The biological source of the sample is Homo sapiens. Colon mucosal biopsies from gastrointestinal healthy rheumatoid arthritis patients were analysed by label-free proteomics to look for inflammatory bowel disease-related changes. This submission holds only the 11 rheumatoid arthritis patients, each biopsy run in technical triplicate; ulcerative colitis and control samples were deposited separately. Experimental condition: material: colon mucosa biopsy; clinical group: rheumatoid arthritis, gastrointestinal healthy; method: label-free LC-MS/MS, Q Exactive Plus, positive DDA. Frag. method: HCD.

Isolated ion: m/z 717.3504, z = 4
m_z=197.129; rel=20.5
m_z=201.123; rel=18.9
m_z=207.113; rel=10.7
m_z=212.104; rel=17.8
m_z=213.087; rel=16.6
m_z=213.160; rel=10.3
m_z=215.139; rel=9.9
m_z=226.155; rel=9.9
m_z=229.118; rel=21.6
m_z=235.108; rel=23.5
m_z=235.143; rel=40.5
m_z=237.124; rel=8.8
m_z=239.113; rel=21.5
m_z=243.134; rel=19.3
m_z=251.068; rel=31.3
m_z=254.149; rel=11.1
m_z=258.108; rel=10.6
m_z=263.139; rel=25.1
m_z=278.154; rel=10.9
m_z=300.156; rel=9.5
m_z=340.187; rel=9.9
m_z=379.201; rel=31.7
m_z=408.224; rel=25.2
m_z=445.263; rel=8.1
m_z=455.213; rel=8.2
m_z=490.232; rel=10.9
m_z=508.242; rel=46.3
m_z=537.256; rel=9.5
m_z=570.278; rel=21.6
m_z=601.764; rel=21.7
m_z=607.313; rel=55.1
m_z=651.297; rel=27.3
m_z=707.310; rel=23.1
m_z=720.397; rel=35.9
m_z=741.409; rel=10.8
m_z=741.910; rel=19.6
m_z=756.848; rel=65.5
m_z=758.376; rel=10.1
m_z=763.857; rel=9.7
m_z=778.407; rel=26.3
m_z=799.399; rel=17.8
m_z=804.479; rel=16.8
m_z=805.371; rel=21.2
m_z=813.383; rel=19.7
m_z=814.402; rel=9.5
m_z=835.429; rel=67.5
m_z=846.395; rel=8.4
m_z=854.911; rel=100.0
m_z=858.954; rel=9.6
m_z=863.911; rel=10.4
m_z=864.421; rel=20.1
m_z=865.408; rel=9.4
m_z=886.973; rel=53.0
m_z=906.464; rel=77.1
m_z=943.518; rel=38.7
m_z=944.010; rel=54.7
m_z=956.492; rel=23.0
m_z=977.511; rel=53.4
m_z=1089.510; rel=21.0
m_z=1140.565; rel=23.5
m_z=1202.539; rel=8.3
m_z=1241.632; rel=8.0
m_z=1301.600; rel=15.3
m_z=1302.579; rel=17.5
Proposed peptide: VPLEDFGGHHPDPNLTYAADLVETMK (almost certain, 99%)
Mods: none; Theoretical neutral mass: 2865.3643 Da; Precursor error: +2.8 ppm; Organism: Homo sapiens
Fragment ions:
m_z=197.129; rel=20.5; annotation=b2
m_z=201.123; rel=18.9; annotation=int(DL-28)
m_z=207.113; rel=10.7; annotation=int(YA-28)
m_z=212.104; rel=17.8; annotation=int(PN)
m_z=213.087; rel=16.6; annotation=int(PD)
m_z=213.160; rel=10.3; annotation=int(LV)
m_z=215.139; rel=9.9; annotation=int(LT)
m_z=226.155; rel=9.9; annotation=?
m_z=229.118; rel=21.6; annotation=int(DL)
m_z=235.108; rel=23.5; annotation=int(YA)
m_z=235.143; rel=40.5; annotation=?
m_z=237.124; rel=8.8; annotation=?
m_z=239.113; rel=21.5; annotation=?
m_z=243.134; rel=19.3; annotation=int(LE)
m_z=251.068; rel=31.3; annotation=?
m_z=254.149; rel=11.1; annotation=?
m_z=258.108; rel=10.6; annotation=int(AAD)
m_z=263.139; rel=25.1; annotation=?
m_z=278.154; rel=10.9; annotation=y2
m_z=300.156; rel=9.5; annotation=int(ADL)
m_z=340.187; rel=9.9; annotation=int(PLE)
m_z=379.201; rel=31.7; annotation=y3
m_z=408.224; rel=25.2; annotation=?
m_z=445.263; rel=8.1; annotation=?
m_z=455.213; rel=8.2; annotation=int(PLED)
m_z=490.232; rel=10.9; annotation=y4-18
m_z=508.242; rel=46.3; annotation=y4
m_z=537.256; rel=9.5; annotation=?
m_z=570.278; rel=21.6; annotation=?
m_z=601.764; rel=21.7; annotation=?
m_z=607.313; rel=55.1; annotation=y5
m_z=651.297; rel=27.3; annotation=b12^2
m_z=707.310; rel=23.1; annotation=?
m_z=720.397; rel=35.9; annotation=y6
m_z=741.409; rel=10.8; annotation=?
m_z=741.910; rel=19.6; annotation=?
m_z=756.848; rel=65.5; annotation=b14^2
m_z=758.376; rel=10.1; annotation=b7
m_z=763.857; rel=9.7; annotation=?
m_z=778.407; rel=26.3; annotation=?
m_z=799.399; rel=17.8; annotation=?
m_z=804.479; rel=16.8; annotation=?
m_z=805.371; rel=21.2; annotation=?
m_z=813.383; rel=19.7; annotation=b15^2
m_z=814.402; rel=9.5; annotation=?
m_z=835.429; rel=67.5; annotation=y7
m_z=846.395; rel=8.4; annotation=?
m_z=854.911; rel=100.0; annotation=b16-18^2
m_z=858.954; rel=9.6; annotation=?
m_z=863.911; rel=10.4; annotation=b16^2
m_z=864.421; rel=20.1; annotation=?
m_z=865.408; rel=9.4; annotation=?
m_z=886.973; rel=53.0; annotation=?
m_z=906.464; rel=77.1; annotation=y8
m_z=943.518; rel=38.7; annotation=?
m_z=944.010; rel=54.7; annotation=?
m_z=956.492; rel=23.0; annotation=?
m_z=977.511; rel=53.4; annotation=y9
m_z=1089.510; rel=21.0; annotation=b10
m_z=1140.565; rel=23.5; annotation=y10
m_z=1202.539; rel=8.3; annotation=?
m_z=1241.632; rel=8.0; annotation=y11
m_z=1301.600; rel=15.3; annotation=b12
m_z=1302.579; rel=17.5; annotation=?